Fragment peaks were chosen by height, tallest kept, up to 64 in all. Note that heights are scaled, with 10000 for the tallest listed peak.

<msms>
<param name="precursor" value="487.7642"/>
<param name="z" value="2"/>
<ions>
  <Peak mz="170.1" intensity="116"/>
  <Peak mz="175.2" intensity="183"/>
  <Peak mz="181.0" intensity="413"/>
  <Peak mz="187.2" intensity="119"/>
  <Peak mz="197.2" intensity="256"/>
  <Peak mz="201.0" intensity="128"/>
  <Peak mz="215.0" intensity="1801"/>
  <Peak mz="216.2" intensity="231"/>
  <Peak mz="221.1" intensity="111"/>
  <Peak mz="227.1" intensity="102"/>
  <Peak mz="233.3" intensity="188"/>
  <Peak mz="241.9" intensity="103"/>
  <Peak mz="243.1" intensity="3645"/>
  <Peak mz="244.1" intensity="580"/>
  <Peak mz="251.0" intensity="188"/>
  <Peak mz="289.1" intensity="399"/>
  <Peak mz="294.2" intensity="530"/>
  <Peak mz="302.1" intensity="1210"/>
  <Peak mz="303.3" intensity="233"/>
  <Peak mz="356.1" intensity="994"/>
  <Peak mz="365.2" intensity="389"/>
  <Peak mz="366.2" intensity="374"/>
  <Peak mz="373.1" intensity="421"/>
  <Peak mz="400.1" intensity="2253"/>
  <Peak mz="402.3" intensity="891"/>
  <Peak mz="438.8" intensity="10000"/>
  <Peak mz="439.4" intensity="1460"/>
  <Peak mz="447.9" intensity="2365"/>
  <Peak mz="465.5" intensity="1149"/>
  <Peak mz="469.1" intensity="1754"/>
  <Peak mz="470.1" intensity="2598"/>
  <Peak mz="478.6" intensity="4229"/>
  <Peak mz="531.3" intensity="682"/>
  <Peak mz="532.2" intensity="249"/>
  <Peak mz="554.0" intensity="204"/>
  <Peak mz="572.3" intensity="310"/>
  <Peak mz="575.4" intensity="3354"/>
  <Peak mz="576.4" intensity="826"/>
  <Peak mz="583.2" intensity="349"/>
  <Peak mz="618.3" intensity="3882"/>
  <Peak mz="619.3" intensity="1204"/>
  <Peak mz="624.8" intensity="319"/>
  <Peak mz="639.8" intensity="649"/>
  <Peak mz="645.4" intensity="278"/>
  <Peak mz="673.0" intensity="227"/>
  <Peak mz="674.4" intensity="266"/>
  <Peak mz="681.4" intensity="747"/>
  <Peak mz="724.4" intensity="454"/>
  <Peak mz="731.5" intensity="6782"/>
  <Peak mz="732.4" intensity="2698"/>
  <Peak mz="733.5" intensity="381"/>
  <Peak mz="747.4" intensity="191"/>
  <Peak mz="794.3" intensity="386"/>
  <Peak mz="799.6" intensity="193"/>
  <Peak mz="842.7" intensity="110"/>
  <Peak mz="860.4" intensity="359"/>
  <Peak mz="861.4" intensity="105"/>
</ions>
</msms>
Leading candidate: ADGGFR(+6)PSR(+6)
How sure: 65%
Neutral mass: 973.514 Da
Explained peaks: y6 (731.5); parent-H2O^2 (478.6); y6 M+1 (732.4); y1 (181.0); y3 (365.2); b8 (794.3); y5 (674.4)

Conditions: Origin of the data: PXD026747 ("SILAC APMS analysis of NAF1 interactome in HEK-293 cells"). The origin of the sample is Homo sapiens. Sample conditions: strain: Flp-In T-REx 293; material: cells; time: 3 h induction. Enzyme: trypsin. The data come from LTQ Orbitrap Elite. Fragments were measured at unit resolution, so match them within 0.5 m/z.